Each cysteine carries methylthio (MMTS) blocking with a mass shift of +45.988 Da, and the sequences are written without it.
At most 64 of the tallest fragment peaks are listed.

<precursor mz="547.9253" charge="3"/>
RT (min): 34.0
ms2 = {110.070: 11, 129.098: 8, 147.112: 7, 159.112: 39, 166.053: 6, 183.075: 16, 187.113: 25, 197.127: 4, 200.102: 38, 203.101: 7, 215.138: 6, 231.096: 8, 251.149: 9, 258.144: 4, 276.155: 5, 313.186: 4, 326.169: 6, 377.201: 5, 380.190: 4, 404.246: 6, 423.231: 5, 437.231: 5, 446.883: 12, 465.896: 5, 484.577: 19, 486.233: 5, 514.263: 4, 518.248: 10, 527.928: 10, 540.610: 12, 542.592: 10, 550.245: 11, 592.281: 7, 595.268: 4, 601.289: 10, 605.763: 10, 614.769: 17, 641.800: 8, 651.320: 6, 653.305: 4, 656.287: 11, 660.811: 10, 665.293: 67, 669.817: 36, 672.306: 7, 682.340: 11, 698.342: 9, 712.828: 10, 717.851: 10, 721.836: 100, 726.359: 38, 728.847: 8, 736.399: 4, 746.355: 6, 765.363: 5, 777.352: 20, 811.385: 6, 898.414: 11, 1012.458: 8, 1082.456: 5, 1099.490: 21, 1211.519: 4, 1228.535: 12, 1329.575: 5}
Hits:
1) AQITESNSEYDKEK, high
Precursor mass error: +0.7 ppm | Share of listed intensity explained: 53% | Precursor neutral mass: 1640.754 Da | Stretches of unproven order: A1-Q2, Y10-D11
Identified fragments: y1 at 147.11, y2 at 276.16, y3 at 404.25, y5 at 682.34, y6 at 811.39, y7 at 898.41, y8 at 1012.46, y9 at 1099.49, y9(2+) at 550.25, y10 at 1228.54, y10(2+) at 614.77, y11 at 1329.58, y11(2+) at 665.29, y12(2+) at 721.84, b2 at 200.10, b3 at 313.19, y2-H2O at 258.14, y9-NH3 at 1082.46, y10-NH3 at 1211.52, y10-H2O(2+) at 605.76, y11-H2O(2+) at 656.29, y12-H2O(2+) at 712.83, y13-NH3(2+) at 777.35, b2-NH3 at 183.08, int IT-H2O at 197.13, int TE-CO at 203.10, int IT at 215.14, int TE at 231.10

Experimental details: Sample from Paramecium triaurelia. Sample conditions: strain: 51; material: whole cells; time: about 1.5 h before onset of autogamy; extract: anti-FLAG immunoprecipitation. Protein digestion was performed with trypsin. The mass spectrometer used for acquisition was LTQ Orbitrap Elite.